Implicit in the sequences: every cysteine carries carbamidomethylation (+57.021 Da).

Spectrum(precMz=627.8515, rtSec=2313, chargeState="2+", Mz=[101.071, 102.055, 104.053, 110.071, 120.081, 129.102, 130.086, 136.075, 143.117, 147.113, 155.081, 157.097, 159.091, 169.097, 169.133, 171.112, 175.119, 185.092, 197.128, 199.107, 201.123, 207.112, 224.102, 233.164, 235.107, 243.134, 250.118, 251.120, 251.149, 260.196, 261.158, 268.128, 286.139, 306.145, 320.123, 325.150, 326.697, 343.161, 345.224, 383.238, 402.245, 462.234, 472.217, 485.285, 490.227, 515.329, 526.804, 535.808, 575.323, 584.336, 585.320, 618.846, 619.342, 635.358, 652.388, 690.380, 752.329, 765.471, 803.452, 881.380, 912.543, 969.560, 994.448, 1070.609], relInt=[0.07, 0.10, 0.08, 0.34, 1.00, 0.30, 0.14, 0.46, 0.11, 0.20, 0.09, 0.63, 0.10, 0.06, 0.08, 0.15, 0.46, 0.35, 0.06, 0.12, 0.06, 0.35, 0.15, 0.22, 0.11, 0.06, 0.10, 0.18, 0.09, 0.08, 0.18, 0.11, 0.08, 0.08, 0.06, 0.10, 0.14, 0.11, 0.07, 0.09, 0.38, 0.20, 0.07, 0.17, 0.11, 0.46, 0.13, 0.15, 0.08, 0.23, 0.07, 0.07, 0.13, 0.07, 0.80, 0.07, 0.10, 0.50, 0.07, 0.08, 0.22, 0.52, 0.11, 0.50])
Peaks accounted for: 175.119 (y1 +R) | 345.224 (y3 +GL) | 402.245 (y4 +G) | 515.329 (y5 +L) | 652.388 (y6 +H) | 326.697 (y6 2+) | 765.471 (y7 +L) | 383.238 (y7 2+) | 912.543 (y8 +F) | 969.560 (y9 +G) | 485.285 (y9 2+) | 1070.609 (y10 +T) | 535.808 (y10 2+) | 584.336 (y11 2+ +P) | 185.092 (b2 +SP) | 286.139 (b3 +T) | 343.161 (b4 +G) | 490.227 (b5 +F) | 635.358 (y6-NH3) | 526.804 (y10-H2O 2+) | 575.323 (y11-H2O 2+) | 268.128 (b3-H2O) | 325.150 (b4-H2O) | 472.217 (b5-H2O) | 157.097 (a2) | 462.234 (a5) | 618.846 (precursor-H2O 2+) | 619.342 (precursor-NH3 2+) | 143.117 (internal-LG-CO) | 171.112 (internal-LG) | 199.107 (internal-PT) | 233.164 (internal-FL-CO) | 251.149 (internal-LH) | 261.158 (internal-FL) | 306.145 (internal-TGF) | 110.071 (immonium H) | 120.081 (immonium F)
Putative peptide: SPTGFLHLGGLR, 0.99
Mods: none
Elemental formula: C57H91N17O15
Theoretical neutral mass: 1253.6881 Da
Precursor mass error: +0.3 ppm
Matched intensity: 73%
Protein match: Nondiscriminating glutamyl-tRNA synthetase EARS2, mitochondrial (EARS2, Q5JPH6)
Position in protein: 44-55
Organism: Homo sapiens
Observed mass: 1253.688 Da
Stretches of unproven order: G10-L11

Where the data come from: The biological source of the sample is Homo sapiens. Conditions of this sample: run type: fraction series; strain: HCCLM3; material: cells; health: hepatocellular carcinoma; method: Q Exactive, data-dependent LC-MS/MS. Note that fragmentation was by HCD.